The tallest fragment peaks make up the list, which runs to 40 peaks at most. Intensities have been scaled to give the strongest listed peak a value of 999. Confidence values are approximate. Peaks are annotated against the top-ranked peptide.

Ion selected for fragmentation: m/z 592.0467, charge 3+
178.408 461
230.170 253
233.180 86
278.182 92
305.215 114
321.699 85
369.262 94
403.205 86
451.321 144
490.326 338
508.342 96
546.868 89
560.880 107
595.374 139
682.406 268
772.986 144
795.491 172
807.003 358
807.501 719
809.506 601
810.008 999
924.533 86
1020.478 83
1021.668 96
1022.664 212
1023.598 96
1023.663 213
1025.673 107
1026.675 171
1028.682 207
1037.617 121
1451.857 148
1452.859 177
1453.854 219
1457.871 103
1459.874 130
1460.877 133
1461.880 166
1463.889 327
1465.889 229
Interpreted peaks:
  451.32 y1
  508.34 y2
  595.37 y3
  682.41 y4
  795.49 y5
  924.53 y6
  1037.62 y7
  369.26 b1²⁺
  490.33 b3²⁺
  546.87 b4²⁺
  305.22 intact tag
Peptide call: (+304.21)-K(+304.21)LEISSGK(+304.21) [99%]
Modifications: a TMTpro tag on the N-terminus, a TMTpro tag on K1 and a TMTpro tag on K8
Formula: C61[13C]21H143N13[15N]6O22
Intensity explained: 20%
Cleavages seen: 7 of 7
From protein: Polyribonucleotide nucleotidyltransferase 1, mitochondrial (PNPT1, Q8TCS8)
Protein's organism: Homo sapiens
Measured neutral mass: 1773.118 Da
Stretches of unproven order: none

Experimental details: The biological material was derived from Homo sapiens. Conditions of this sample: strain: HCT116; material: cell lysate; extract: soluble fraction after 48-58 °C heat gradient; multiplexed treatments: water control, O-acetyl-ADP-ribose, ADP-ribose, nicotinamide, NAD, AMP (1 mM each). Protease: trypsin. Instrument used: Orbitrap Fusion Lumos. Fragmentation used: HCD.